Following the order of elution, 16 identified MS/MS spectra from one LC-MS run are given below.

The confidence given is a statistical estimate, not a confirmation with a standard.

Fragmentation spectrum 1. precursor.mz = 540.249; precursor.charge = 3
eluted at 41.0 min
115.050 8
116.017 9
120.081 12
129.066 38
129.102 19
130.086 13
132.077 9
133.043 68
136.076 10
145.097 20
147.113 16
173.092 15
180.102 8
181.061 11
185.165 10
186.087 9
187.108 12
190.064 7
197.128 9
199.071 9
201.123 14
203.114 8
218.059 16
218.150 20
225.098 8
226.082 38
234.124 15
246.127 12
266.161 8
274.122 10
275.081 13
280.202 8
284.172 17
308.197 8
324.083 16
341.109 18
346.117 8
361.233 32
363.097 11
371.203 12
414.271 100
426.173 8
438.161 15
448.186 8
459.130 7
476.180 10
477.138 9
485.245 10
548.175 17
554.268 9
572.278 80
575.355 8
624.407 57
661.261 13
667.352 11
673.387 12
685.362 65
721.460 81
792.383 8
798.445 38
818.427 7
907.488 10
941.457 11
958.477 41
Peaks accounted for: {"129.07": "b2", "129.10": "y1-H2O", "130.09": "y1-NH3", "133.04": "imm(C(cam))", "147.11": "y1", "186.09": "b3", "234.12": "y4-H2O++", "266.16": "y2-H2O", "275.08": "internal GGC[Carbamidomethyl]", "284.17": "y2", "346.12": "b4", "363.10": "internal C[Carbamidomethyl]SD", "371.20": "y3", "426.17": "internal SNSH", "476.18": "internal C[Carbamidomethyl]SDI", "485.25": "y4", "548.18": "b6", "554.27": "y5-H2O", "572.28": "y5", "661.26": "b7", "667.35": "y6-H2O", "685.36": "y6", "798.45": "y7", "941.46": "y8-NH3", "958.48": "y8"}
Best match: AGGC[Carbamidomethyl]SDIC[Carbamidomethyl]LLSNSHK
P(correct): 0.99
Molecular formula: C64H107N21O24S2
Matched intensity: 45%
Measured neutral mass: 1617.725 Da

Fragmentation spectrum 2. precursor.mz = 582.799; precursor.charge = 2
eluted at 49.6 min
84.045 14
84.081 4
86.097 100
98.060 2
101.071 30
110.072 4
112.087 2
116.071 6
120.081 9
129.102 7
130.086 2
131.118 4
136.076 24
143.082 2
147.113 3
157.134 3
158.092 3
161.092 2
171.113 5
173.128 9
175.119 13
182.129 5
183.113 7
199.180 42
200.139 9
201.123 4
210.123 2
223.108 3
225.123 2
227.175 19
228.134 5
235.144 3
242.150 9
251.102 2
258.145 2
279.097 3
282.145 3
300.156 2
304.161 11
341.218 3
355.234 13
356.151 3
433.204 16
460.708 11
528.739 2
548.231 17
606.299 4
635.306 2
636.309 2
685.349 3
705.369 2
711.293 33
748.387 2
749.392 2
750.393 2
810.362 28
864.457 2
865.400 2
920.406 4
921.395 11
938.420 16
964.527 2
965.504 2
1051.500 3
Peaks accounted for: {"84.05": "imm(E-H2O)", "86.10": "imm(L/I)", "101.07": "imm(Q)", "112.09": "imm(R-NH3)", "136.08": "imm(Y)", "158.09": "y1-NH3", "175.12": "y1", "199.18": "a2", "200.14": "internal QV-CO", "227.18": "b2", "228.13": "internal QV", "242.15": "internal LQ", "251.10": "internal YD-CO", "279.10": "internal YD", "304.16": "y2", "341.22": "internal LQV", "355.23": "b3", "356.15": "y5++", "433.20": "y3", "460.71": "y7-H2O++", "548.23": "y4", "711.29": "y5", "810.36": "y6", "920.41": "y7-H2O", "921.40": "y7-NH3", "938.42": "y7", "1051.50": "y8"}
Best match: ILQVYDEER
P(correct): 0.99
Molecular formula: C51H81N13O18
Matched intensity: 78%
Measured neutral mass: 1163.583 Da

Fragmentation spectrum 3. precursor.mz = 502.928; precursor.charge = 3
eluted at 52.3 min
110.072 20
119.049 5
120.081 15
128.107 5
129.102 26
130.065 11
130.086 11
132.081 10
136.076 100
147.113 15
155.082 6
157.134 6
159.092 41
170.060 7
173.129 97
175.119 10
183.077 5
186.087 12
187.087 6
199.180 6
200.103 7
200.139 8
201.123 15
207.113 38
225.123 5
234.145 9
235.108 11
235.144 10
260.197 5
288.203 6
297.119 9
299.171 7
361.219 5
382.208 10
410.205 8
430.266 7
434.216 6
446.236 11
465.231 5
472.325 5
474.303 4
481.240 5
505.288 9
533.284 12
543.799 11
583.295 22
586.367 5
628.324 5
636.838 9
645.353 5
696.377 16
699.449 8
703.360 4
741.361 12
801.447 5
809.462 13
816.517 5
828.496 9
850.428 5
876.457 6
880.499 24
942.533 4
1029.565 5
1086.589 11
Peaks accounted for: {"129.10": "y1-H2O", "130.09": "y1-NH3", "136.08": "imm(Y)", "147.11": "y1", "159.09": "imm(W)", "207.11": "a2", "234.15": "y2", "235.11": "b2", "430.27": "y4", "543.80": "y10++", "586.37": "y5", "636.84": "y11++", "699.45": "y6", "828.50": "y7", "942.53": "y8", "1029.57": "y9", "1086.59": "y10"}
Best match: YAWGSNELRPVSK
P(correct): 0.99
Molecular formula: C68H103N19O20
Matched intensity: 39%
Measured neutral mass: 1505.762 Da
Probably co-isolated: SLQANIALIHNNAK, 3+, precursor 502.95. Ions: b2 201.12, y4 446.24, y5 583.30, y6 696.38, y7 809.46, y8 880.50

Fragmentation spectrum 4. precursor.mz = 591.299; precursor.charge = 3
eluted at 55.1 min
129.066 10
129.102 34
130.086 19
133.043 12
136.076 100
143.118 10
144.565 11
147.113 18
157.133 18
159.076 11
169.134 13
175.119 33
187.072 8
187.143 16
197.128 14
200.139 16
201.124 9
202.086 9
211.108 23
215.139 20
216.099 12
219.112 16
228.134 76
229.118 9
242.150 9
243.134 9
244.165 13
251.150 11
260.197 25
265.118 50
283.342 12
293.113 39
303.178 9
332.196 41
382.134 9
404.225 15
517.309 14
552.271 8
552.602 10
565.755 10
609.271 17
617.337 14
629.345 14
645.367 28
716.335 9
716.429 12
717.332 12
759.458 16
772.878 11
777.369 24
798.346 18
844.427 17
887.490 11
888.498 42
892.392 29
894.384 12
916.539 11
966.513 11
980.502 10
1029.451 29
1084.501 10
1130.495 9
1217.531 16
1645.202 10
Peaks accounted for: {"133.04": "imm(C(cam))", "175.12": "y1", "200.14": "a2", "211.11": "b2-NH3", "228.13": "b2", "303.18": "y2", "565.76": "y10++", "609.27": "y11++", "617.34": "y6", "716.34": "y13++", "772.88": "y14++", "777.37": "y7", "892.39": "y8", "1029.45": "y9", "1130.50": "y10", "1217.53": "y11"}
Best match: VQITLSTHDC[Carbamidomethyl]GGLSQR
P(correct): 0.99
Molecular formula: C72H122N24O26S
Matched intensity: 28%
Measured neutral mass: 1770.875 Da

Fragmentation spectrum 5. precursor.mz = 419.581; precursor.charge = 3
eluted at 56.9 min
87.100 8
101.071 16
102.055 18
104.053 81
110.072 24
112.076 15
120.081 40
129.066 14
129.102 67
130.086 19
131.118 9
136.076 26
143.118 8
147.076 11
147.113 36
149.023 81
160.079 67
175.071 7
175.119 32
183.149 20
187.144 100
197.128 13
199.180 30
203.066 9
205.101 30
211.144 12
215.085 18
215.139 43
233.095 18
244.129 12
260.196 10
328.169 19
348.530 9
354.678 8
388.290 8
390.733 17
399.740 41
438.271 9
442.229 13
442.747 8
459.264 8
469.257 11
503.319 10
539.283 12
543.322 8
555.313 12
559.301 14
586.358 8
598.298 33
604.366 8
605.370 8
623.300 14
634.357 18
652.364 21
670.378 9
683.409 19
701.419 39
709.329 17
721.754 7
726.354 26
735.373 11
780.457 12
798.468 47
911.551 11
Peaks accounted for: {"104.05": "imm(M)", "129.10": "y1-H2O", "130.09": "y1-NH3", "147.11": "y1", "205.10": "a2", "215.09": "b2-H2O", "233.10": "b2", "260.20": "y2", "328.17": "b3-H2O", "388.29": "y3", "390.73": "y7-H2O++", "399.74": "y7++", "442.23": "internal PTDK", "459.26": "b4", "503.32": "y4", "539.28": "internal PPTDK", "555.31": "internal PTDKL", "586.36": "y5-H2O", "604.37": "y5", "652.36": "internal PPTDKL", "683.41": "y6-H2O", "701.42": "y6", "780.46": "y7-H2O", "798.47": "y7", "911.55": "y8"}
Best match: MTILPPTDKLK
P(correct): 0.99
Molecular formula: C57H101N13O16S
Matched intensity: 41%
Measured neutral mass: 1255.721 Da

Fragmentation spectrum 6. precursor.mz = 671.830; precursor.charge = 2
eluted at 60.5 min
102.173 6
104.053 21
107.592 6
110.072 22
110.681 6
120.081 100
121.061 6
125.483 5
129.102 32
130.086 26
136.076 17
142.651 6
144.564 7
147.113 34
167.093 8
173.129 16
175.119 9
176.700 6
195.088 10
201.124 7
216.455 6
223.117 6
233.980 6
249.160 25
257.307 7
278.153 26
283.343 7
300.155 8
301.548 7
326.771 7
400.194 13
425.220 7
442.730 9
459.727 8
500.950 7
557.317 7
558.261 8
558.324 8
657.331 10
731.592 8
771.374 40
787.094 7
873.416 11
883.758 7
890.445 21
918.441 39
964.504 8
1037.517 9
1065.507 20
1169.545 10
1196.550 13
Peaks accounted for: {"104.05": "imm(M)", "120.08": "imm(F)", "129.10": "y1-H2O", "130.09": "y1-NH3", "147.11": "y1", "173.13": "internal TV-CO", "201.12": "internal TV", "278.15": "y2", "400.19": "b3", "425.22": "y3", "459.73": "b8++", "558.26": "b5", "657.33": "b6", "771.37": "b7", "890.45": "a8", "918.44": "b8", "1037.52": "a9", "1065.51": "b9", "1196.55": "b10"}
Best match: RQDGTVNFFMK
P(correct): 0.99
Molecular formula: C59H91N17O17S
Matched intensity: 62%
Measured neutral mass: 1341.645 Da

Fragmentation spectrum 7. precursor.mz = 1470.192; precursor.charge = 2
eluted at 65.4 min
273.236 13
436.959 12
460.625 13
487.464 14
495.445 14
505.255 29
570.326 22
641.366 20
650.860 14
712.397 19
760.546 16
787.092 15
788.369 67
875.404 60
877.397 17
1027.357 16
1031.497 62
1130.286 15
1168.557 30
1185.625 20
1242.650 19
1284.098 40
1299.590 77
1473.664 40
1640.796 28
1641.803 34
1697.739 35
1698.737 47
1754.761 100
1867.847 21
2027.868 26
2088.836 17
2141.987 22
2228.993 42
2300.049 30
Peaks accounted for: {"505.26": "y4", "570.33": "b6", "641.37": "b7", "712.40": "b8", "788.37": "y7", "875.40": "y8", "1031.50": "y10", "1168.56": "y11", "1185.63": "b12", "1242.65": "b13", "1299.59": "y12", "1640.80": "b17", "1641.80": "b17 isotope", "1697.74": "y16", "1698.74": "y16 isotope", "1754.76": "y17", "1867.85": "y18", "2027.87": "y19"}
Best match: TSGKPVAASLC[Carbamidomethyl]IGPEGDMHGVSPGEC[Carbamidomethyl]AVR
P(correct): 0.90
Molecular formula: C121H199N37O42S3
Matched intensity: 67%
Measured neutral mass: 2938.369 Da

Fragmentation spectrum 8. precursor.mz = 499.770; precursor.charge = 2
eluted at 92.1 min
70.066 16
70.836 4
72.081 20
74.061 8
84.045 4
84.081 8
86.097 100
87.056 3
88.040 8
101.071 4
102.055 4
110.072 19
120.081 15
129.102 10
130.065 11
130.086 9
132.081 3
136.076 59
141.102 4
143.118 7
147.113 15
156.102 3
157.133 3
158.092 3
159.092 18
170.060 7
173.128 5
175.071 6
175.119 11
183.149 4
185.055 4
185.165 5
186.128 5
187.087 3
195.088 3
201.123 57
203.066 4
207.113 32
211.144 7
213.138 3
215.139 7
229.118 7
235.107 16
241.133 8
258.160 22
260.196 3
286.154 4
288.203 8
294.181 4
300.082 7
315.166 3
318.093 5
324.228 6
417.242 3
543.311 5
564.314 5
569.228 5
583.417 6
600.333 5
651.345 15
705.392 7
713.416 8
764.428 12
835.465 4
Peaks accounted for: {"84.05": "imm(E-H2O)", "86.10": "imm(L/I)", "102.06": "imm(E)", "120.08": "imm(F)", "136.08": "imm(Y)", "158.09": "y1-NH3", "173.13": "internal LS-CO", "175.12": "y1", "201.12": "internal LS", "207.11": "a2", "235.11": "b2", "288.20": "y2", "417.24": "y3", "564.31": "y4", "651.35": "y5", "764.43": "y6", "835.47": "y7"}
Best match: YALSFELR
P(correct): 0.99
Molecular formula: C47H71N11O13
Matched intensity: 52%
Measured neutral mass: 997.525 Da

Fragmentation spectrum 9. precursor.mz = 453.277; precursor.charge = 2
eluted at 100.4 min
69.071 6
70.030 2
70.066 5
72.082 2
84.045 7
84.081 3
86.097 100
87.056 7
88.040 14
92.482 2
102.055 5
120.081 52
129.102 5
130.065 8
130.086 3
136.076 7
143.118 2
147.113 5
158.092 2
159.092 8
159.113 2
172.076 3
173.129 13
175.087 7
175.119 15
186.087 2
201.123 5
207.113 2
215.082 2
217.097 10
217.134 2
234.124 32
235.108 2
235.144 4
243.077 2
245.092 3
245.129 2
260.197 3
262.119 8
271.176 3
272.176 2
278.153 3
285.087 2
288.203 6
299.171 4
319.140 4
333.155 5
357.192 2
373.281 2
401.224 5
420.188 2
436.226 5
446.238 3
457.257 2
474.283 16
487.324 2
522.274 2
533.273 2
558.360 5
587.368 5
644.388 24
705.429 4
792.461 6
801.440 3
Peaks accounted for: {"84.08": "imm(K-NH3)", "86.10": "imm(L/I)", "87.06": "imm(N)", "120.08": "imm(F)", "129.10": "y1-H2O", "130.09": "y1-NH3", "147.11": "y1", "158.09": "internal AN-CO", "173.13": "a2", "186.09": "internal AN", "201.12": "b2", "207.11": "internal SF-CO", "217.10": "internal SF-H2O", "235.11": "internal SF", "260.20": "y2", "299.17": "internal ANL", "333.16": "internal FAN", "373.28": "y3", "420.19": "internal SFAN", "446.24": "internal FANL", "487.32": "y4", "533.27": "b5", "558.36": "y5", "705.43": "y6", "792.46": "y7"}
Best match: ISFANLLK
P(correct): 0.99
Molecular formula: C43H72N10O11
Matched intensity: 52%
Measured neutral mass: 904.539 Da
Probably co-isolated: NFGIWLR, 2+, precursor 453.25. Ions: y1 175.12, b2 262.12, y2 288.20, b3 319.14, y3 474.28, y4 587.37, y5 644.39

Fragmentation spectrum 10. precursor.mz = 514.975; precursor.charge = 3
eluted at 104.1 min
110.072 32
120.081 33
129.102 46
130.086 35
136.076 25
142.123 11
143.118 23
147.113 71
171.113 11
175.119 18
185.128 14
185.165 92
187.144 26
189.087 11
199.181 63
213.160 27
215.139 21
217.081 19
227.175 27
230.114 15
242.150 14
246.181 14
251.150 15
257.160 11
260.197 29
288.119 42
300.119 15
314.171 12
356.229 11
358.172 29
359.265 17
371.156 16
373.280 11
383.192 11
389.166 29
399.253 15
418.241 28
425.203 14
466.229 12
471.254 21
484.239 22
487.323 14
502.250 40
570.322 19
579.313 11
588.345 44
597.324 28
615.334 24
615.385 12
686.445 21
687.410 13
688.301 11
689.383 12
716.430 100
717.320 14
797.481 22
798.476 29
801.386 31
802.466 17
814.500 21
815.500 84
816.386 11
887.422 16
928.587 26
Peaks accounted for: {"129.10": "y1-H2O", "130.09": "y1-NH3", "147.11": "y1", "187.14": "a2", "215.14": "b2", "246.18": "y2", "288.12": "internal SEA", "314.17": "internal EAL", "358.17": "internal TQQ", "359.27": "y3", "389.17": "internal TSEA", "471.25": "internal TQQL", "484.24": "b5-H2O", "487.32": "y4", "502.25": "b5", "597.32": "b6-H2O", "615.33": "b6", "615.39": "y5", "716.43": "y6", "797.48": "y7-H2O", "798.48": "y7-NH3", "815.50": "y7", "928.59": "y8"}
Best match: ITSEALLVTQQLVK
P(correct): 0.99
Molecular formula: C69H123N17O22
Matched intensity: 47%
Measured neutral mass: 1541.903 Da

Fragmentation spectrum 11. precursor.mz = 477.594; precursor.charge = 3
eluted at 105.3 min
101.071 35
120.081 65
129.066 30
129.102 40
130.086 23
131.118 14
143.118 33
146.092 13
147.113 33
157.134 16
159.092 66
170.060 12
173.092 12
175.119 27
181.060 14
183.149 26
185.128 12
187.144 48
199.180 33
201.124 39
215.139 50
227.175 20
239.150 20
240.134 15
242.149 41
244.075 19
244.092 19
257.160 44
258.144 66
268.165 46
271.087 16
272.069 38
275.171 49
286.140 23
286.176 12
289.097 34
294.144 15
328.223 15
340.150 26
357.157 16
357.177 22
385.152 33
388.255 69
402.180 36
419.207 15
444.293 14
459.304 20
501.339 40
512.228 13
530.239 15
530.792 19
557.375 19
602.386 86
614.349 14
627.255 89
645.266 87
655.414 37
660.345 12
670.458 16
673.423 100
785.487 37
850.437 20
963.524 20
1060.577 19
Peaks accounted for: {"101.07": "a1", "129.10": "y1-H2O", "130.09": "y1-NH3", "147.11": "y1", "157.13": "internal LA-CO", "173.09": "internal AT", "185.13": "internal LA", "187.14": "internal TL-CO", "199.18": "internal LI-CO", "215.14": "internal TL", "227.18": "internal LI", "242.15": "internal LQ", "244.09": "internal QD", "257.16": "y2-H2O", "258.14": "y2-NH3", "268.17": "internal LAT-H2O", "271.09": "b2-H2O", "272.07": "b2-NH3", "275.17": "y2", "286.18": "internal LAT", "289.10": "b2", "328.22": "internal TLI", "357.18": "internal LQD", "385.15": "b3-NH3", "388.26": "y3", "402.18": "b3", "501.34": "y4", "512.23": "b4-H2O", "530.24": "b4", "602.39": "y5", "627.26": "b5-H2O", "645.27": "b5", "655.41": "y6-H2O", "673.42": "y6"}
Best match: QC[Carbamidomethyl]LQDLATLIQK
P(correct): 0.99
Molecular formula: C61H107N17O20S
Matched intensity: 66%
Measured neutral mass: 1429.760 Da

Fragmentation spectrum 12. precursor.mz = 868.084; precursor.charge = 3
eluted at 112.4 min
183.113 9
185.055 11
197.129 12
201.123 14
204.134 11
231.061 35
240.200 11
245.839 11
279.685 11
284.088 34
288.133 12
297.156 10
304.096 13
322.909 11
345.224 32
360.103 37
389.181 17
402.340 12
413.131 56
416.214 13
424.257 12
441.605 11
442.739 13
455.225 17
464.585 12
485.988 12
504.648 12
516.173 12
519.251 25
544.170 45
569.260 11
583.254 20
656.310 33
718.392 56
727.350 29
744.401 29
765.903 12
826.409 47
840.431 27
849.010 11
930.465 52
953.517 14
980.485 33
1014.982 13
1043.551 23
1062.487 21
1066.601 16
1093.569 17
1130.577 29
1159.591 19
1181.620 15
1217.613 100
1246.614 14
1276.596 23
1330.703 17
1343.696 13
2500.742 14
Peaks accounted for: {"455.23": "b6-H2O", "519.25": "y5", "656.31": "y6", "727.35": "y7", "840.43": "y8", "953.52": "y9", "1014.98": "y19++", "1062.49": "b22-NH3++", "1066.60": "y10", "1181.62": "y11"}
Best match: GTGGTVTDFDGDGQLDLLLAHGESAR
P(correct): 0.90
Molecular formula: C109H172N32O42
Matched intensity: 17%
Measured neutral mass: 2601.230 Da

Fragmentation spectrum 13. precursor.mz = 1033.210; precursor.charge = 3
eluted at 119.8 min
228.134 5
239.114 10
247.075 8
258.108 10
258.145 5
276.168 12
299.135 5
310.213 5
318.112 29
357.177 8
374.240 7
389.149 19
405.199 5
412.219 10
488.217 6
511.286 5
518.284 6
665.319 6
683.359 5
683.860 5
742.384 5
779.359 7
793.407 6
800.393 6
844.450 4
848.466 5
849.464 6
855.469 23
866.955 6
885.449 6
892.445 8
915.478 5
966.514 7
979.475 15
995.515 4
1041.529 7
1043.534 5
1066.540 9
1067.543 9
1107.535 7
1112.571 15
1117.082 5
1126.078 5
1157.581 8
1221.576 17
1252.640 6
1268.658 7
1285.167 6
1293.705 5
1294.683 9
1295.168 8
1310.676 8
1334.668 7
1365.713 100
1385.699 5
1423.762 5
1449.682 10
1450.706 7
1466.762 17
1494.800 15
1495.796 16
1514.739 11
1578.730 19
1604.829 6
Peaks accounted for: {"228.13": "internal GVA", "239.11": "internal HT", "258.11": "internal AAD", "276.17": "y2", "299.14": "b3", "310.21": "internal PLV", "357.18": "internal VAAD", "412.22": "b4", "511.29": "b5", "683.36": "y13++", "683.86": "y13++ isotope", "742.38": "y6", "793.41": "y15-H2O++", "848.47": "b8", "855.47": "y7", "866.96": "b16++", "915.48": "b17++", "1041.53": "y9", "1112.57": "y10", "1268.66": "y12", "1285.17": "y24-H2O++", "1310.68": "b12", "1365.71": "y13", "1423.76": "b13", "1466.76": "y14", "1494.80": "b14", "1495.80": "b14 isotope"}
Best match: NSPLVSHLSLFDIAHTPGVAADLSHIETR
P(correct): 0.99
Molecular formula: C137H217N39O43
Matched intensity: 51%
Measured neutral mass: 3096.608 Da

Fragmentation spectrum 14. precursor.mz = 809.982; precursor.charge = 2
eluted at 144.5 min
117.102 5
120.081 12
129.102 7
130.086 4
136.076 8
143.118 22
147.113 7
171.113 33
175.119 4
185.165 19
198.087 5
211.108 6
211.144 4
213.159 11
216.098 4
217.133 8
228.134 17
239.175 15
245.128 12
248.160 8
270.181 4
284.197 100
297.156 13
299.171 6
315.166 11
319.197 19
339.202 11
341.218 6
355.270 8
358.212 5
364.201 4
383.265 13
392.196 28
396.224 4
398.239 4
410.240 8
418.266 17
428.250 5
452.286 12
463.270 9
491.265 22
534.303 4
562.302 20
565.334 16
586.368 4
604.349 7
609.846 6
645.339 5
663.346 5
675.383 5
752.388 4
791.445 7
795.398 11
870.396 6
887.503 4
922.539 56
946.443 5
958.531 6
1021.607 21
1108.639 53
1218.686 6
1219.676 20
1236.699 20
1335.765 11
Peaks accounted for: {"120.08": "imm(F)", "129.10": "y1-H2O", "130.09": "y1-NH3", "143.12": "a2", "147.11": "y1", "171.11": "b2", "185.17": "internal IV-CO", "198.09": "internal QS-H2O", "211.14": "internal LP", "213.16": "internal IV", "216.10": "internal QS", "217.13": "internal PF-CO", "228.13": "internal VQ", "245.13": "internal PF", "248.16": "y2", "284.20": "b3", "297.16": "internal VQS-H2O", "315.17": "internal VQS", "319.20": "y3", "341.22": "internal IVQ", "355.27": "a4", "358.21": "internal LPF", "383.27": "b4", "392.20": "internal PFF", "396.22": "y7-H2O++", "418.27": "y4", "428.25": "internal IVQS", "491.27": "internal PFFV", "562.30": "internal PFFVA", "565.33": "y5", "609.85": "y11-H2O++", "663.35": "internal PFFVAT", "791.45": "y7-H2O", "922.54": "y8", "1021.61": "y9", "1108.64": "y10", "1218.69": "y11-H2O", "1219.68": "y11-NH3", "1236.70": "y11", "1335.77": "y12"}
Best match: GIIVQSVLPFFVATK
P(correct): 0.99
Molecular formula: C79H127N17O19
Matched intensity: 81%
Measured neutral mass: 1617.949 Da

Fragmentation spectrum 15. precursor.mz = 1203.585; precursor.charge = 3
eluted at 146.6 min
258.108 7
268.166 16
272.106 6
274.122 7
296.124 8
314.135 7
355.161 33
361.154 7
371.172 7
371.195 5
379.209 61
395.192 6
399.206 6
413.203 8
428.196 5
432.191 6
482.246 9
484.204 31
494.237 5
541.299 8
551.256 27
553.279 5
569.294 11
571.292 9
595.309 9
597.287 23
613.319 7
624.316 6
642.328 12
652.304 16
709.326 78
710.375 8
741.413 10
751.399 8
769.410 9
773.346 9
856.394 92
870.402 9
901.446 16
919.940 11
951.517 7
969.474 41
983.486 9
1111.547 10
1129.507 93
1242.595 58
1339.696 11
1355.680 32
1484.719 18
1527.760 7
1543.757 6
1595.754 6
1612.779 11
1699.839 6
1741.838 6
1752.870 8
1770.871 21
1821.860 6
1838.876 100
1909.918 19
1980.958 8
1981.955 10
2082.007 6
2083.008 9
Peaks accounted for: {"258.11": "internal EQ", "268.17": "internal PLG", "274.12": "internal LC[Carbamidomethyl]", "296.12": "internal PES-H2O", "314.14": "internal PES", "355.16": "internal PEQ", "361.15": "internal SLC[Carbamidomethyl]", "371.17": "internal LC[Carbamidomethyl]P", "371.20": "internal QEL", "379.21": "y3", "399.21": "internal PLGM", "413.20": "internal PESV", "428.20": "internal C[Carbamidomethyl]PLG", "484.20": "internal PEQE", "494.24": "y4", "551.26": "y5", "571.29": "internal PLGMTA", "597.29": "internal PEQEL", "613.32": "internal PESVSL", "652.30": "y6", "709.33": "y7", "710.38": "internal PEQELL", "741.41": "a7", "751.40": "b7-H2O", "769.41": "b7", "856.39": "y8", "919.94": "y16++", "951.52": "b9-H2O", "969.47": "y9", "1111.55": "b10-H2O", "1129.51": "y10", "1242.60": "y11", "1339.70": "b12", "1355.68": "y12", "1484.72": "y13", "1527.76": "b14", "1595.75": "y14-NH3", "1612.78": "y14", "1699.84": "b16", "1741.84": "y15", "1752.87": "b17-H2O", "1770.87": "b17", "1821.86": "y16-NH3", "1838.88": "y16", "1909.92": "y17", "1980.96": "y18", "1981.96": "y18 isotope", "2082.01": "y19", "2083.01": "y19 isotope"}
Best match: EVKPESVSLC[Carbamidomethyl]PLGMTAAPEQELLC[Carbamidomethyl]IFGTGDFGR
P(correct): 0.99
Molecular formula: C157H250N40O51S3
Matched intensity: 89%
Measured neutral mass: 3607.733 Da

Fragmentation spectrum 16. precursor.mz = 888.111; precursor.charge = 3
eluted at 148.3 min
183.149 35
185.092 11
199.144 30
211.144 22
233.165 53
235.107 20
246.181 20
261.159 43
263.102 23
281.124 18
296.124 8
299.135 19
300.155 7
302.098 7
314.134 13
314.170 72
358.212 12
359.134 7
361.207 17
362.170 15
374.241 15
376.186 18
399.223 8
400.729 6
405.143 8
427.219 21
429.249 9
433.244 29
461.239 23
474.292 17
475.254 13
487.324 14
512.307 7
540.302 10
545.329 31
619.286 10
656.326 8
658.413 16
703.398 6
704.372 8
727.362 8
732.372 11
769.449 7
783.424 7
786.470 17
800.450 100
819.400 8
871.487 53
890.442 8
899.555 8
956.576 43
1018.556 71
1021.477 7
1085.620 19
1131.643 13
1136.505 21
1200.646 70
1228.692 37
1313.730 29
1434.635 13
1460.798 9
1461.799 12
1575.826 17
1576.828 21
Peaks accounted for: {"233.17": "a2", "261.16": "b2", "281.12": "internal PSN-H2O", "296.12": "internal PSE-H2O", "299.14": "internal PSN", "314.13": "internal PSE", "358.21": "internal PLF", "359.13": "internal DGW", "374.24": "b3", "399.22": "internal IIDG", "400.73": "y7++", "405.14": "internal SAMD", "427.22": "internal PSEL", "429.25": "internal PLFA", "487.32": "y4", "540.30": "internal PSELL", "703.40": "y6", "704.37": "a6", "732.37": "b6", "783.42": "y7-NH3", "800.45": "y7", "819.40": "b7", "871.49": "y8", "890.44": "b8", "1018.56": "y9", "1021.48": "b9", "1131.64": "y10", "1136.51": "b10", "1228.69": "y11", "1434.64": "b13"}
Best match: FIIDGWSAMDPSNPLFAPSELLNK
P(correct): 0.99
Molecular formula: C123H184N28O36S
Matched intensity: 47%
Measured neutral mass: 2661.311 Da

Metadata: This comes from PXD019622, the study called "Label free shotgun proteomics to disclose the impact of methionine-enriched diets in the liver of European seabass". Sample source (organism): Dicentrarchus labrax. Conditions of this sample: material: liver; time: 85 days of feeding. Protease: trypsin. The spectra were recorded on Q Exactive.